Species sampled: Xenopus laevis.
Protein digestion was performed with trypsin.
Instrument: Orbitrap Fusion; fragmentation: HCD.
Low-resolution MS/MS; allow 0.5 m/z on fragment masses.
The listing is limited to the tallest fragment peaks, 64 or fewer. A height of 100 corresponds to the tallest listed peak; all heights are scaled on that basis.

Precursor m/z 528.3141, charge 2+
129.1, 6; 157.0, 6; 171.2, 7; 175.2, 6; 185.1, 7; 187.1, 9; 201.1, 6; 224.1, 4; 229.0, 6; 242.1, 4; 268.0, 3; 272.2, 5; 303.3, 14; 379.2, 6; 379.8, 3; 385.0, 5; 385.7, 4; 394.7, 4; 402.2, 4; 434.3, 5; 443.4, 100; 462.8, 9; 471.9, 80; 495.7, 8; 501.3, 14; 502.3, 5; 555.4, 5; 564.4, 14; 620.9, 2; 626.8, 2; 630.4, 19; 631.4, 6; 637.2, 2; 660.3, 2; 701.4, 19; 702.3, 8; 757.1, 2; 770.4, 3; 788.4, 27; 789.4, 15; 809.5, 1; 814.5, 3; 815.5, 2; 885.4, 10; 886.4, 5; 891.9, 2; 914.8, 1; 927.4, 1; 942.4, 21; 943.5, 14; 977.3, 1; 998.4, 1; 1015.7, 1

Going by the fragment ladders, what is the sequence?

The 2+ precursor at m/z 528.3141 corresponds to a neutral mass of 1054.614 Da.

y ions in order from the C-terminus, measured from water plus a proton (19.018):
y2 303.3: +284.3 = perhaps F + H, or H + M(+15.99), or K/Q + R (order unknown)
y3 402.2: +98.9 = V
y4 501.3: +99.1 = V
y5 630.4: +129.1 = E
y6 701.4: +71.0 = A
y7 788.4: +87.0 = S
y8 885.4: +97.0 = P
y9 942.4: +57.0 = G
From: last y ion; to: whole peptide (MH+); difference: 113.2 = L/I

b ladder, starting at 1.007 for a proton, read from the N-terminus:
b2 171.2: +170.2 = perhaps A + V, or G + L/I (order unknown)
b3 268.0: +96.8 = P

What the steps support is LGPSAEVV<284.3>; they leave the rest open. I and L are not distinguished.

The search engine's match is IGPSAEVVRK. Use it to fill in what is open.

284.3 Da is RK, whose residues add up to 284.196.
Total: 1054.613 Da calculated, 1054.614 Da from the precursor.

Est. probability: 0.99
Matched peaks:
y1-18	129.1
b2	171.2
b3	268.0
y2	303.3
y7^2	394.7
y3	402.2
y8^2	443.4
y9-18^2	462.8
y9^2	471.9
y4	501.3
y4 iso1	502.3
y5	630.4
y5 iso1	631.4
y6	701.4
y6 iso1	702.3
y7-18	770.4
y7	788.4
y7 iso1	789.4
y8	885.4
y8 iso1	886.4
y9	942.4
y9 iso1	943.5